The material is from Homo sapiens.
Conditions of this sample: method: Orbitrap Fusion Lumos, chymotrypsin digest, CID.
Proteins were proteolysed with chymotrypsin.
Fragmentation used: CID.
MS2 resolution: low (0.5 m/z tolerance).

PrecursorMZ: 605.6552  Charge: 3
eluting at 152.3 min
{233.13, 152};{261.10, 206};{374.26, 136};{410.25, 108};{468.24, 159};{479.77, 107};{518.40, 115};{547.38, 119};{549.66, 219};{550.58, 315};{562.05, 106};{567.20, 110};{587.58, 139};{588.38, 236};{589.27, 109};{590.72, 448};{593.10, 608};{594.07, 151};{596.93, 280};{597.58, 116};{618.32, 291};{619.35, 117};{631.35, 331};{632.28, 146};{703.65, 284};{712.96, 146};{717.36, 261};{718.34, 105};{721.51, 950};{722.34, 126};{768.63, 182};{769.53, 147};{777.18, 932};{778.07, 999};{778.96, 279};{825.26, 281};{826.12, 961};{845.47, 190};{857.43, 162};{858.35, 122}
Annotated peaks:
778.07,y13²⁺
721.51,y12²⁺
777.18,b13²⁺
593.10,y10²⁺
631.35,b5
618.32,y5
703.65,b12²⁺
717.36,y6
261.10,b2
845.47,y7
857.43,b7
233.13,a2
632.28,b5+i
374.26,b3
547.38,y4
619.35,y5+i
410.25,y3
479.77,y8²⁺
718.34,y6+i
Rank 1: FLLEQPEIQVAHFPF
Confidence in the match: 99%
Elemental formula: C89H127N19O22
Error: +1.9 ppm
Bond coverage: 10 of 14
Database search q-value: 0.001
Protein: Alpha-2-antiplasmin (SERPINF2, P08697)
Residues: 278-292
Observed mass: 1813.944 Da
Order not shown by the fragments: F1-L2, E4-Q5, P6-E7, P14-F15